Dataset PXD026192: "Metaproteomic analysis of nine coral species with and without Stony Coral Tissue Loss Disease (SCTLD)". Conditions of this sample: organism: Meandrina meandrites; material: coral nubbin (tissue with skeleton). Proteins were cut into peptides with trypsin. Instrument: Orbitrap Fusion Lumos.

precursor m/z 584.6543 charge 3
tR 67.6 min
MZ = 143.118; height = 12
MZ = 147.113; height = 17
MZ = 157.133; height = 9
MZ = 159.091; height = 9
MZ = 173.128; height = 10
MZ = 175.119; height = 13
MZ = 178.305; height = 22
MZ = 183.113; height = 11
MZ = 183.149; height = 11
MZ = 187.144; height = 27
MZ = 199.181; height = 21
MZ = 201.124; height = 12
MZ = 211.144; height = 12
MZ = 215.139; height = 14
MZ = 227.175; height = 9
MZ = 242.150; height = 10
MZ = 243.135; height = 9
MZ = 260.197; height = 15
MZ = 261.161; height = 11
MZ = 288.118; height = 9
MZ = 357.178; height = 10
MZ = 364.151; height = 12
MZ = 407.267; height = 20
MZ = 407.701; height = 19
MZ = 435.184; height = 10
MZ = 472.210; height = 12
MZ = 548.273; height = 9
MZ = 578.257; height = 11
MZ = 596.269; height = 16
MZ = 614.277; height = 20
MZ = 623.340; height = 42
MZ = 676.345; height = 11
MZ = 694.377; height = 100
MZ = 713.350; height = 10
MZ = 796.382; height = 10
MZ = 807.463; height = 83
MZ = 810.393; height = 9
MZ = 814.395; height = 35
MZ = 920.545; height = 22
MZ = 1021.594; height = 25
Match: VGDGTTTVTLLASEFLK, probability 99%
Modified residues: none
Chemical formula: C78H130N18O27
Precursor mass error: +3.3 ppm
Matched intensity: 72%
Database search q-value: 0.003
Stretches of unproven order: V1-V8, S13-E14
Assignments: y6 (694.377) | y7 (807.463) | y5 (623.340) | b9-H2O (814.395) | int TL-CO (187.144) | y9 (1021.594) | y8 (920.545) | int LL-CO (199.181) | b7-H2O (614.277) | y3 (407.267) | y1 (147.113) | y2 (260.197) | int TL (215.139) | int TV (201.124) | int SEF (364.151) | int FL (261.161) | int TV-H2O (183.113) | int TV-CO (173.128) | b8-H2O (713.350) | int ASEF (435.184) | int LL (227.175) | int ASE (288.118)